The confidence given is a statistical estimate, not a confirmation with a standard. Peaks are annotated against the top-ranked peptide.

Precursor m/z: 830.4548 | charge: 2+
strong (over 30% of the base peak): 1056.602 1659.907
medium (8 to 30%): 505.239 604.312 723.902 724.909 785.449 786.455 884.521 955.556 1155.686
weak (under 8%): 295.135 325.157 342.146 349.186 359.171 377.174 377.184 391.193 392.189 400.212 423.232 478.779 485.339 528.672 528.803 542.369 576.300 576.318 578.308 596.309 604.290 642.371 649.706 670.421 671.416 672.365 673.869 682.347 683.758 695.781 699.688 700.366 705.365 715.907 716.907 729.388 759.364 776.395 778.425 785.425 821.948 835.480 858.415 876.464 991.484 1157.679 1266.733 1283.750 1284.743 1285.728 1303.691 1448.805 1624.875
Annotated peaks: a3 at 349.186, b3-H2O at 359.171, b3 at 377.184, y4 at 485.339, b4 at 505.239, y11++ at 528.803, y5 at 542.369, a5 at 576.318, b5 at 604.312, y13++ at 642.371, y7 at 670.421, b6 at 705.365, y14++ at 723.902, b7-NH3 at 759.364, b7 at 776.395, y8 at 785.449, p-NH3++ at 821.948, y9 at 884.521, y10 at 955.556, y11 at 1056.602, y12 at 1155.686, y13 at 1283.750, y13 isotope at 1284.743, p at 1659.907
Interpretation: NVYQVTAVDGAGKPLK (confidence 99%)
Chemical formula: C74H122N20O23 | Protein match: M61 glycyl aminopeptidase (CCNA_02622, A0A0H3CCL1) | Residues: 78-93 | Organism: Caulobacter vibrioides | Neutral mass: 1658.895 Da | Order taken from the database: N1-V2, G10-A11, K13-K16

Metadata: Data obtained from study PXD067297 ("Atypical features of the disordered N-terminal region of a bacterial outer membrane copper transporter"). Derived from Caulobacter vibrioides NA1000. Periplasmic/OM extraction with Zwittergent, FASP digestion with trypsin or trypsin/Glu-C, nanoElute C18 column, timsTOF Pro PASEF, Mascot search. The sample: strain: NA1000; medium: PYE. The peptides result from digestion with trypsin. The instrument in this experiment was timsTOF Pro.